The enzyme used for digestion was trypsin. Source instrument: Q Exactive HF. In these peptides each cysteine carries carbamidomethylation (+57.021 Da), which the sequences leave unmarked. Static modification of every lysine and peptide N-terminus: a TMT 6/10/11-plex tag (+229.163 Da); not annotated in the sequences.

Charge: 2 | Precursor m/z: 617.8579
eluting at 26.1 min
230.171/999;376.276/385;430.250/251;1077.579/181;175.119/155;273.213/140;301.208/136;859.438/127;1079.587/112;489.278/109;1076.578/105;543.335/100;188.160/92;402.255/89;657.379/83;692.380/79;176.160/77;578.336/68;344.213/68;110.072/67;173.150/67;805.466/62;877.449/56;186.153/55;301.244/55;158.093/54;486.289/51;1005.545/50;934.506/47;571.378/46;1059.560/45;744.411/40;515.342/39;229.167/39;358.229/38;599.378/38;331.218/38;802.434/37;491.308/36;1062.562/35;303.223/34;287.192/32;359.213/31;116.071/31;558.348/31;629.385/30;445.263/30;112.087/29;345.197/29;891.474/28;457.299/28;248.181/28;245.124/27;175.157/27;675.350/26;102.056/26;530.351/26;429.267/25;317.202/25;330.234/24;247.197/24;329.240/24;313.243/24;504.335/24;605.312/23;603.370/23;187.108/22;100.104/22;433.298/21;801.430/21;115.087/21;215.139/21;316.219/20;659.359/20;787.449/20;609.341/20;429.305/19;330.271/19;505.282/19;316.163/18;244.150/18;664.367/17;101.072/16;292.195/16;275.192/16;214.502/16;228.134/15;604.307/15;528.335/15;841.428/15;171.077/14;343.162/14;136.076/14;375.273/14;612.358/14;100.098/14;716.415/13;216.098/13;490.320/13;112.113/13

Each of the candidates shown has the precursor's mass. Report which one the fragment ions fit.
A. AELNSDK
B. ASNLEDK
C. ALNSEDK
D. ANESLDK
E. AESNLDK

AELNSDK, choice A.

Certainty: confident
Explained peaks: 102.056 [imm. E] | 230.171 [tag ion] | 273.213 [a1] | 301.208 [b1] | 376.276 [y1] | 402.255 [a2] | 430.250 [b2] | 491.308 [y2] | 515.342 [a3] | 543.335 [b3] | 578.336 [y3] | 609.341 [parent-NH3++] | 629.385 [a4] | 657.379 [b4] | 675.350 [y4-NH3] | 692.380 [y4] | 716.415 [a5] | 744.411 [b5] | 787.449 [y5-H2O] | 805.466 [y5] | 841.428 [b6-H2O] | 859.438 [b6] | 934.506 [y6]